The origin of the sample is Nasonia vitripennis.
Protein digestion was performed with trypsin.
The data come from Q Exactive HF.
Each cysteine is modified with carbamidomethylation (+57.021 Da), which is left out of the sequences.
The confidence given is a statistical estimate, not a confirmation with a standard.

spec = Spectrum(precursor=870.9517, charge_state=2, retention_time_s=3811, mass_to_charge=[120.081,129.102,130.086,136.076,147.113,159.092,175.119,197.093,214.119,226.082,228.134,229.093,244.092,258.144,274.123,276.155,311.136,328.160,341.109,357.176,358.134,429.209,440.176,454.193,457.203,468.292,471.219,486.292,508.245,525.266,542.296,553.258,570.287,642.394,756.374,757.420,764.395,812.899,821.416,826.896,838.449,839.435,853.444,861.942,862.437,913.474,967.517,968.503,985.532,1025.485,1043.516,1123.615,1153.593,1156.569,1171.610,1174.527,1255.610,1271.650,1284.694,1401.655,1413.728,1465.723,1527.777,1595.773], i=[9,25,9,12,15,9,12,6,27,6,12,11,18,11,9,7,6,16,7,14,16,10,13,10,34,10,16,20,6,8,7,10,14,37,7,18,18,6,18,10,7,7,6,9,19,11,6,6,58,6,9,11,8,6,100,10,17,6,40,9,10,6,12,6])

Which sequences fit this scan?
VNNELWDLDRPLEK
Reliability: high

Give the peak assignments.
{"147.113": "y1", "276.155": "y2", "486.292": "y4", "642.394": "y5", "757.420": "y6", "985.532": "y8", "1171.610": "y9", "1284.694": "y10", "1413.728": "y11", "1527.777": "y12", "764.395": "y12 2+", "821.416": "y13 2+", "214.119": "b2", "328.160": "b3", "457.203": "b4", "570.287": "b5", "756.374": "b6", "1255.610": "b10", "129.102": "y1-H2O", "130.086": "y1-NH3", "258.144": "y2-H2O", "967.517": "y8-H2O", "968.503": "y8-NH3", "1153.593": "y9-H2O", "812.899": "y13-NH3 2+", "197.093": "b2-NH3", "311.136": "b3-NH3", "440.176": "b4-NH3", "553.258": "b5-NH3", "429.209": "a4", "542.296": "a5", "861.942": "p-H2O 2+", "862.437": "p-NH3 2+", "226.082": "internal NE-H2O", "229.093": "internal NN", "244.092": "internal NE", "357.176": "internal NEL", "358.134": "internal NNE", "471.219": "internal NNEL", "159.092": "immonium W"}

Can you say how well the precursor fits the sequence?
A theoretical m/z of 870.9494 puts the error at +2.6 ppm.

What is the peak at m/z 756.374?
The peak at m/z 756.374 is the ion b6, which here means the first 6 residues (VNNELW), charge 1+.

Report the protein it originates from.
threonine--tRNA ligase (A0A7M7HFP2), residues 119 to 132 (other genes whose proteins hold it: 1).